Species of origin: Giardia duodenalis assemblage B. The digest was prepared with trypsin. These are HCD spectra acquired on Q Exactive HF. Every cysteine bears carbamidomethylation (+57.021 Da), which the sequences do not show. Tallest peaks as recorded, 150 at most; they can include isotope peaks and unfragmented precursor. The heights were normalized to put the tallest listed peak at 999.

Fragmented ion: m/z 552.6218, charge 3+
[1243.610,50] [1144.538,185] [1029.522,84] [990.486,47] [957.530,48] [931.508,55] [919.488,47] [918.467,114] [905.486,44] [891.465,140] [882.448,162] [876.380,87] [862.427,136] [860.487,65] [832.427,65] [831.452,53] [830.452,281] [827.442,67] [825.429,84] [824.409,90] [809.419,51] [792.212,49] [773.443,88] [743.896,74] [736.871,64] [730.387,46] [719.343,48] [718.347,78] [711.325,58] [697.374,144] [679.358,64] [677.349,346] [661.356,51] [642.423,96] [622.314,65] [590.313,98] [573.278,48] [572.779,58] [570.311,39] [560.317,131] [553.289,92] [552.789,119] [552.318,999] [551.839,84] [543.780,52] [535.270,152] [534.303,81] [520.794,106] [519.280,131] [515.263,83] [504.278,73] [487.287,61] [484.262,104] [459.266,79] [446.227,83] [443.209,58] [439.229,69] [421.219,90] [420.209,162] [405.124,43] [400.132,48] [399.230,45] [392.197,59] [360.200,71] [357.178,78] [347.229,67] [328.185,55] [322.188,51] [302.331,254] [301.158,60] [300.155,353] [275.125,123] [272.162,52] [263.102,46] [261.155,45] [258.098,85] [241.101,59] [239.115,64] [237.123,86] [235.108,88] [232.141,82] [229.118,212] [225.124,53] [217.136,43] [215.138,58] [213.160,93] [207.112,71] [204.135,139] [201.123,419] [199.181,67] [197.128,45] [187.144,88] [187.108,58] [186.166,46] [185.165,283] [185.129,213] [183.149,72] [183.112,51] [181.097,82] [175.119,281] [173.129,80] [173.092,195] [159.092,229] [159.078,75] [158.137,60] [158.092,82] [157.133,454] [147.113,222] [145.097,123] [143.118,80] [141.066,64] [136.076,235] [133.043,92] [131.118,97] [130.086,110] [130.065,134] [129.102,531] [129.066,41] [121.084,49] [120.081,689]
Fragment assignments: 175.119 is y1; 232.141 is y2; 360.200 is y3; 459.266 is y4; 560.317 is y5; 697.374 is y6; 825.429 is y7; 882.448 is y8; 1029.522 is y9; 515.263 is y9^2; 1144.538 is y10; 572.779 is y10^2; 1243.610 is y11; 622.314 is y11^2; 185.129 is b2; 300.155 is b3; 158.092 is y1-NH3; 679.358 is y6-H2O; 157.133 is a2; 272.162 is a3; 328.185 is int. DLV; 120.081 is immonium F; 121.084 is immonium F isotope; 158.137 is a2 isotope; 301.158 is b3 isotope; 573.278 is y10^2 isotope
Matches:
1. IADLVDFGQHTVQGR - 99%
Calculated mass: 1654.8427 Da; Error: +0.5 ppm; Measured neutral mass: 1654.844 Da
Probable second peptide in the scan: IKDSDSWFSAVSEGK [z=3] - 147.113 is y1; 204.135 is y2; 420.209 is y4; 519.280 is y5; 590.313 is y6; 677.349 is y7